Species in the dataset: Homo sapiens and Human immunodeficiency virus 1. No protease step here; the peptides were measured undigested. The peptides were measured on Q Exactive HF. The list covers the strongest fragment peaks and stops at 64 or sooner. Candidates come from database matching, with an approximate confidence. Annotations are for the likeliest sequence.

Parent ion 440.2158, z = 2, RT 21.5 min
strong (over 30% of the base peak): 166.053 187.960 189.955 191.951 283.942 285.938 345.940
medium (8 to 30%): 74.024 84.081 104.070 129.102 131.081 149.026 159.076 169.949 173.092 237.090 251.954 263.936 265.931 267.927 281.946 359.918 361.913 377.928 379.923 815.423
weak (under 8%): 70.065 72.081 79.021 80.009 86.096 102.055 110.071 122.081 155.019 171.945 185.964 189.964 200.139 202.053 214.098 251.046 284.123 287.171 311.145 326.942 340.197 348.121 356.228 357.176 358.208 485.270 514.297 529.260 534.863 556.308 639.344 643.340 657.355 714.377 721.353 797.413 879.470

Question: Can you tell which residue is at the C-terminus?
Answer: Methionine (M).

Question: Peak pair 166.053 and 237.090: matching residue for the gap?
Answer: The spacing comes out at 71.037. That corresponds to alanine (A), residue mass 71.037.

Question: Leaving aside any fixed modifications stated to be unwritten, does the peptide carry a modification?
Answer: Yes, as follows: oxidation on M9.

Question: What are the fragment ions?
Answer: 72.081 = V immonium, 84.081 = K-NH3 immonium, 102.055 = E immonium, 131.081 = a2, 159.076 = b2, 166.053 = y1, 173.092 = y2-CH4SO, 237.090 = y2, 287.171 = b3, 340.197 = b4-H2O, 348.121 = y3-H2O, 358.208 = b4, 514.297 = b6, 529.260 = y6-CH4SO, 643.340 = b7, 657.355 = y7-CH4SO, 714.377 = b8, 721.353 = y7

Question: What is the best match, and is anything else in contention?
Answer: SAKAGVEAM[Oxidation] 0.98

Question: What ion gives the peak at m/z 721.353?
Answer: The signal at m/z 721.353 is annotated y7: the last 7 residues (KAGVEAM), charge 1+.

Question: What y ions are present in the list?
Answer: y1, y2 and y7.